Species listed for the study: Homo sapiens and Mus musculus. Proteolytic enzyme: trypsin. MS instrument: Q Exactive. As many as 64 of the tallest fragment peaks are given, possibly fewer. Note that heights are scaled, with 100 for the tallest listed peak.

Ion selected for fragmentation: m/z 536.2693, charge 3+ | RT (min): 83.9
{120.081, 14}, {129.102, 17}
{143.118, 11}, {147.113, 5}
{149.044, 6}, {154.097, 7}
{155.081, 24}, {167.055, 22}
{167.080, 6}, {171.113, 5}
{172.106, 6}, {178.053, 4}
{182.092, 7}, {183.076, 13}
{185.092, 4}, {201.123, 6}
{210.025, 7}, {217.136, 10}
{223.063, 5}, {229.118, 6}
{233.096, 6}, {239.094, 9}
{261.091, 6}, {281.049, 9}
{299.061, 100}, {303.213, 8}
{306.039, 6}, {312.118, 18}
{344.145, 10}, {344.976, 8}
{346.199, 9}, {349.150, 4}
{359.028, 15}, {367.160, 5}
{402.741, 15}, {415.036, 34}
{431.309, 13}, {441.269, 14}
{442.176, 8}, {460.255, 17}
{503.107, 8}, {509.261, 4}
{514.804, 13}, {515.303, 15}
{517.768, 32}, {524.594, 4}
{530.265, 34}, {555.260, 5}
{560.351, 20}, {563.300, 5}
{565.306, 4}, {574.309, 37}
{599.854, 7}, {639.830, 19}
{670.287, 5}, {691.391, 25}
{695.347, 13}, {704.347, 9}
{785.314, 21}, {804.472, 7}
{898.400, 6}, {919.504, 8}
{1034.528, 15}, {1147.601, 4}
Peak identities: 147.113 = y1, 303.213 = y2, 431.309 = y3, 560.351 = y4, 691.391 = y5, 346.199 = y5^2, 804.472 = y6, 402.741 = y6^2, 919.504 = y7, 460.255 = y7^2, 1034.528 = y8, 517.768 = y8^2, 574.309 = y9^2, 639.830 = y10^2, 704.347 = y11^2, 129.102 = y1-18, 565.306 = y9-18^2, 695.347 = y11-18^2, 182.092 = b2-18, 183.076 = b2-17, 312.118 = b3-17, 442.176 = b4-18, 555.260 = b5-18, 670.287 = b6-18, 785.314 = b7-18, 898.400 = b8-18, 172.106 = a2, 530.265 = precursor-18^3, 201.123 = internal-LD-28, 229.118 = internal-LD, 233.096 = internal-EM-28, 261.091 = internal-EM, 344.145 = internal-LDD
Peptide call: QAEMLDDLMEKRK [very high]
Modified residues: none | Molecular formula: C66H115N19O23S2 | Calculated monoisotopic mass: 1605.7855 Da | Precursor error: +0.4 ppm | Bonds covered: 11 of 12 | Neutral mass: 1605.786 Da | Stretches of unproven order: Q1-A2